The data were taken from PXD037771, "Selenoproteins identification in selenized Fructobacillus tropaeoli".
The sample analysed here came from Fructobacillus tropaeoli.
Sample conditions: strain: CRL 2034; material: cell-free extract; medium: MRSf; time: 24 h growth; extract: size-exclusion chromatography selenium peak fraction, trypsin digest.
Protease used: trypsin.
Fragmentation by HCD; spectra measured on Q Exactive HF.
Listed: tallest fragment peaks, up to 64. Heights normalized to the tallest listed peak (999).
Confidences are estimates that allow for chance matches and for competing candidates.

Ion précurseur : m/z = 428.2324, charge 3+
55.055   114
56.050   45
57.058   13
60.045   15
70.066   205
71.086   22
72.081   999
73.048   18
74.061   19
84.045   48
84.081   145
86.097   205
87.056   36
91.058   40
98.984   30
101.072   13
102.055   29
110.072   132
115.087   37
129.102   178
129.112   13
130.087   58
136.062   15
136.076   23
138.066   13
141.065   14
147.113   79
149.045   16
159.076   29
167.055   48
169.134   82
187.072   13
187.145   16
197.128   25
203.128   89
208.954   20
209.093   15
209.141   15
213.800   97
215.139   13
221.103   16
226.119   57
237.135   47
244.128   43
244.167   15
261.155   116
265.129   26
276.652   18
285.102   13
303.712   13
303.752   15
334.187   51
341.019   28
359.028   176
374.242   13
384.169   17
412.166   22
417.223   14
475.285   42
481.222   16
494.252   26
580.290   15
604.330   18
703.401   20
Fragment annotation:
- 147.113: y1 +K
- 74.061: y1 2+
- 261.155: y2 +N
- 374.242: y3 +I
- 475.285: y4 +T
- 604.330: y5 +E
- 703.401: y6 +V
- 494.252: y8 2+ +HM(+15.99)
- 197.128: b2 +VP
- 580.290: b5 +VHM(+15.99)
- 129.102: y1-H2O
- 130.087: y1-NH3
- 244.128: y2-NH3
- 169.134: a2
- 187.145: TI-CO internal
- 209.141: VH-CO internal
- 215.139: TI internal
- 237.135: VH internal
- 285.102: HM(+15.99) internal
- 334.187: PVH internal
- 384.169: VHM(+15.99) internal
- 481.222: PVHM(+15.99) internal
- 70.066: imm P
- 72.081: imm V
- 84.045: imm E-H2O
- 84.081: imm K-NH3
- 86.097: imm L/I
- 87.056: imm N
- 102.055: imm E
- 110.072: imm H
Best match: VPVHM(+15.99)VETINK
Confidence: 99%
Lower-ranked matches: none
PTMs: oxidation on M5
Formula: C56H95N15O17S
Calculated monoisotopic mass: 1281.6751 Da
Backbone bonds with an ion: 8 of 10
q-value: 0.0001
Protein: RNA polymerase sigma factor SigA (sigA, A0A3F3GWJ7)
Position in protein: 267-277
Protein's organism: Fructobacillus tropaeoli
Stretches of unproven order: V1-P2, H4-M5